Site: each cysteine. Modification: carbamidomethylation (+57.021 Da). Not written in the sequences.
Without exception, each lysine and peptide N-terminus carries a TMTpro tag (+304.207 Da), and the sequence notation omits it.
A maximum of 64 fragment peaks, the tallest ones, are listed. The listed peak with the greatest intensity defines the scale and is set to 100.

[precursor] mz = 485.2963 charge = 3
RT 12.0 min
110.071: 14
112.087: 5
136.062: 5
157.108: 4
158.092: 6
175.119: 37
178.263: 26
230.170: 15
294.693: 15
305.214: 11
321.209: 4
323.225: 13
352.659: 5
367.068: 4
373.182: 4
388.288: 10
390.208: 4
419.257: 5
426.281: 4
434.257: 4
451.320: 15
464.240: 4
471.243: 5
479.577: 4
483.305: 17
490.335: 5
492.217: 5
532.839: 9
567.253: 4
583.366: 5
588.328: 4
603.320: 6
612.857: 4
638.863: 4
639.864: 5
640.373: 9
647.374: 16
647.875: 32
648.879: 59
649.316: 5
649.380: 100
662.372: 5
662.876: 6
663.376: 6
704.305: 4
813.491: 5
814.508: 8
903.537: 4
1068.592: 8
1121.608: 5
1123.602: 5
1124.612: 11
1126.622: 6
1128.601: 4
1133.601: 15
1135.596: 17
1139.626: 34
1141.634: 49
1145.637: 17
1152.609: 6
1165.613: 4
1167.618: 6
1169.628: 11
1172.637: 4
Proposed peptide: NKNVTNR
Conf.: 90%
Precursor error: +0.9 ppm | Intensity explained: 16% | Cleavages seen: 6 of 6 | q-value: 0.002 | Organism: Mus musculus | Order not shown by the fragments: none
Explained peaks:
110.071: 14 (unknown)
112.087: 5 (imm(R-NH3))
136.062: 5 (unknown)
157.108: 4 (y1-H2O)
158.092: 6 (y1-NH3)
175.119: 37 (y1)
178.263: 26 (unknown)
230.170: 15 (unknown)
294.693: 15 (unknown)
305.214: 11 (cleaved tag)
321.209: 4 (unknown)
323.225: 13 (unknown)
352.659: 5 (unknown)
367.068: 4 (unknown)
373.182: 4 (y3-NH3)
388.288: 10 (unknown)
390.208: 4 (y3)
419.257: 5 (b1)
426.281: 4 (b2 2+)
434.257: 4 (unknown)
451.320: 15 (unknown)
464.240: 4 (unknown)
471.243: 5 (unknown)
479.577: 4 (unknown)
483.305: 17 (b3 2+)
490.335: 5 (unknown)
492.217: 5 (unknown)
532.839: 9 (b4 2+)
567.253: 4 (unknown)
583.366: 5 (b5 2+)
588.328: 4 (unknown)
603.320: 6 (y5)
612.857: 4 (unknown)
638.863: 4 (unknown)
639.864: 5 (unknown)
640.373: 9 (unknown)
647.374: 16 (unknown)
647.875: 32 (unknown)
648.879: 59 (unknown)
649.316: 5 (unknown)
649.380: 100 (unknown)
662.372: 5 (unknown)
662.876: 6 (unknown)
663.376: 6 (unknown)
704.305: 4 (unknown)
813.491: 5 (unknown)
814.508: 8 (unknown)
903.537: 4 (unknown)
1068.592: 8 (unknown)
1121.608: 5 (unknown)
1123.602: 5 (unknown)
1124.612: 11 (unknown)
1126.622: 6 (unknown)
1128.601: 4 (unknown)
1133.601: 15 (unknown)
1135.596: 17 (unknown)
1139.626: 34 (unknown)
1141.634: 49 (unknown)
1145.637: 17 (unknown)
1152.609: 6 (unknown)
1165.613: 4 (unknown)
1167.618: 6 (unknown)
1169.628: 11 (unknown)
1172.637: 4 (unknown)

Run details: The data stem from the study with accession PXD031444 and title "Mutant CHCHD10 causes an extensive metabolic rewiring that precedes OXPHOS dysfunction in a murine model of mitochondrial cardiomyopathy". The sample is from Mus musculus. Conditions of this sample: material: heart. Protein digestion was performed with trypsin. Mass spectrometer: Orbitrap Fusion Lumos. Fragmentation method: HCD.